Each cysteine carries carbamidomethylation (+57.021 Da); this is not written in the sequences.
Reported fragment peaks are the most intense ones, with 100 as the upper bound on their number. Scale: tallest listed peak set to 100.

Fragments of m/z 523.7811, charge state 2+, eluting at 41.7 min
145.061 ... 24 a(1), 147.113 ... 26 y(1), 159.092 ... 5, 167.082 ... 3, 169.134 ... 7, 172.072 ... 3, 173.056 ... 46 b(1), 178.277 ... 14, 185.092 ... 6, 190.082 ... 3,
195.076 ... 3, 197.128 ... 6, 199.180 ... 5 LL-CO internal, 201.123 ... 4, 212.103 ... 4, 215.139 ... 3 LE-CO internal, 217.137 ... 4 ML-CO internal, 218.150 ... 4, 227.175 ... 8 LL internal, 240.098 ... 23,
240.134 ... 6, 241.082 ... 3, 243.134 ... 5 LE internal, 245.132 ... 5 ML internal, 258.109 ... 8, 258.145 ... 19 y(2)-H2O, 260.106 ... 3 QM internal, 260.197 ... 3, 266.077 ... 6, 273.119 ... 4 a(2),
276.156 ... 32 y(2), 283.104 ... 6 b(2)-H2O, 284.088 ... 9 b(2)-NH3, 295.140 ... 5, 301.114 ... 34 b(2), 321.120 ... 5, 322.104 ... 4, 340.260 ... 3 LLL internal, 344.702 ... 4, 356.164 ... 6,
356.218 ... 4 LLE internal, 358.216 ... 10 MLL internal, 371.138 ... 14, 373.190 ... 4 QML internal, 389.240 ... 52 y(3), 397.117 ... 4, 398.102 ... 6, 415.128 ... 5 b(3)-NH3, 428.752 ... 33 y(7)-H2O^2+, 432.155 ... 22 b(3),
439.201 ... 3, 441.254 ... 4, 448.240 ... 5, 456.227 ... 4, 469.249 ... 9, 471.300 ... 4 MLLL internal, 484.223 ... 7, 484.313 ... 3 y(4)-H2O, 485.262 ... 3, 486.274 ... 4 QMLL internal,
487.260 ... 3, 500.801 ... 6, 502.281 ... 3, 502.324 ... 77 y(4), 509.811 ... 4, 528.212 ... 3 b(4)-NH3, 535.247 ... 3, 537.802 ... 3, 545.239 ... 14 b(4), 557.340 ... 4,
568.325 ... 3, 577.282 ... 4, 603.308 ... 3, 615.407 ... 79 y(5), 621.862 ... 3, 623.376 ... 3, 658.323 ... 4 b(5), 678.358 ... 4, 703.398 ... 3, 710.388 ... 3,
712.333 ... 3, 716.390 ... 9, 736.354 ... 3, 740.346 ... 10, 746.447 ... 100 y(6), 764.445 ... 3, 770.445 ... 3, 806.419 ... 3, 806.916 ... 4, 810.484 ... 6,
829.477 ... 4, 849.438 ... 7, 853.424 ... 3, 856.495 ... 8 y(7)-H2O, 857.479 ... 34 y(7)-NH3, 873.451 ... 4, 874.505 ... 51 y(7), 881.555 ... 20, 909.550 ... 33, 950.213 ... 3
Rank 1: (+43.01)-EQMLLLEK - strong, 90%
Modified residues: carbamylation on the N-terminus; Protein: HAUS augmin-like complex subunit 4 (HAUS4, Q9H6D7); Position in protein: 222-229; Organism: Homo sapiens; Neutral mass: 1045.548 Da; Stretches of unproven order: none

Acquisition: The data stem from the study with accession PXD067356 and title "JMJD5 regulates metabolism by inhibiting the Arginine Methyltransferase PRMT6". The study's record names Homo sapiens and Mus musculus. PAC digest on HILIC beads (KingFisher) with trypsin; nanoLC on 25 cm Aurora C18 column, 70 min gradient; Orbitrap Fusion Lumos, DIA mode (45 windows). The sample: genotype: JMJD5 catalytically dead mutant. Cleavage enzyme: trypsin. Fragment spectra were generated by HCD and measured on Orbitrap Fusion Lumos.